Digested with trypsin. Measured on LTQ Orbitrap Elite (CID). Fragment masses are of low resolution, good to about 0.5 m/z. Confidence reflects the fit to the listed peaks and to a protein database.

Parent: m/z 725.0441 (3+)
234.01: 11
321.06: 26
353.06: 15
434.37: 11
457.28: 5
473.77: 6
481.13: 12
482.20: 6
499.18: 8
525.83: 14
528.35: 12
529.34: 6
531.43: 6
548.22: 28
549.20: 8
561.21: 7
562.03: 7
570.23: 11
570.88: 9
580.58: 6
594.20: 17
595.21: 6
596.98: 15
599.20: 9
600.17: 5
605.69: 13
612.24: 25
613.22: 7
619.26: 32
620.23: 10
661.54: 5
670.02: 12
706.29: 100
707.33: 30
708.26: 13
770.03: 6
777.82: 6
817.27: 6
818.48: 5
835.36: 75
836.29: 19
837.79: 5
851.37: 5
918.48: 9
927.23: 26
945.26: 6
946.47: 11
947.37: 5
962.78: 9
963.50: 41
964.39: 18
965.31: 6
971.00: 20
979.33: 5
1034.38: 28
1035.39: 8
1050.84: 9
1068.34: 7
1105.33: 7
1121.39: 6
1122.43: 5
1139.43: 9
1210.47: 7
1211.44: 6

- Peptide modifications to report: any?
  The answer is no.

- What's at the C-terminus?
  Lysine, symbol K.

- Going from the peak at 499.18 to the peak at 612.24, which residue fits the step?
  The residue matching the gap of 113.06 is leucine or isoleucine (L/I), residue mass 113.08.

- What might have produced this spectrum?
  ELQQLKEQAAAQESANLSSK - 99%

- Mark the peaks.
  234.01 (y2+) | 321.06 (y3+) | 548.22 (y5+) | 619.26 (y6+) | 706.29 (y7+) | 835.36 (y8+) | 963.50 (y9+) | 1034.38 (y10+) | 1105.33 (y11+) | 837.79 (y16++) | 499.18 (b4+) | 612.24 (b5+) | 1139.43 (b10+) | 570.23 (b10++) | 1210.47 (b11+) | 605.69 (b11++) | 670.02 (b12++) | 777.82 (b14++) | 927.23 (b17++) | 817.27 (y8-H2O+) | 353.06 (b3-H2O+) | 481.13 (b4-H2O+) | 594.20 (b5-H2O+) | 851.37 (b7-H2O+) | 561.21 (b10-H2O++) | 596.98 (b11-H2O++) | 549.20 (y5+ 13C) | 613.22 (b5+ 13C) | 620.23 (y6+ 13C) | 707.33 (y7+ 13C) | 836.29 (y8+ 13C) | 964.39 (y9+ 13C) | 1035.39 (y10+ 13C) | 1211.44 (b11+ 13C)